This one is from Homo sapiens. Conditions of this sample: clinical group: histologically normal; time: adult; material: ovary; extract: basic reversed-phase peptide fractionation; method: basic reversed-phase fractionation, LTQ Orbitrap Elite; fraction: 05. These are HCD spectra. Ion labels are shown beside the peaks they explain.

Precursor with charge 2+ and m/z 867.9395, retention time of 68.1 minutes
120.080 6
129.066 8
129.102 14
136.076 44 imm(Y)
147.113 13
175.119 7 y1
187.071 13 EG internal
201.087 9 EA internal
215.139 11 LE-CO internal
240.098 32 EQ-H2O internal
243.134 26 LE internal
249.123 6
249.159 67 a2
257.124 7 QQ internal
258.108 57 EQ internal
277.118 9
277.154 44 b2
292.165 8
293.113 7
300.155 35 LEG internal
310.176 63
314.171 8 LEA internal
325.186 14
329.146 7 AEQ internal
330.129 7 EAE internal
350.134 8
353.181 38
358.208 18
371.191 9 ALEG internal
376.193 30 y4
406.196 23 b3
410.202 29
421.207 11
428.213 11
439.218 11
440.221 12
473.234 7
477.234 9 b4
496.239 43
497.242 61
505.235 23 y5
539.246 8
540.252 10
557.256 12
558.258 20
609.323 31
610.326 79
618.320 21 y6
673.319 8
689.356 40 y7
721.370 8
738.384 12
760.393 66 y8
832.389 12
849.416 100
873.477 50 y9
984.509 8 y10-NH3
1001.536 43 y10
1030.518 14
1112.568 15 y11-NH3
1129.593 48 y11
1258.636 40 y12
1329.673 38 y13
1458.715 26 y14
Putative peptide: YLEAEQQLAALEGGSR
Confidence: almost certain
Chemical formula: C74H119N21O27
Theoretical neutral mass: 1733.8584 Da
Precursor mass error: +3.5 ppm
Bonds covered: 12 of 15
Protein match: Protein GREB1 (GREB1, Q4ZG55)
Species: Homo sapiens
Order taken from the database: Y1-L2, G13-S15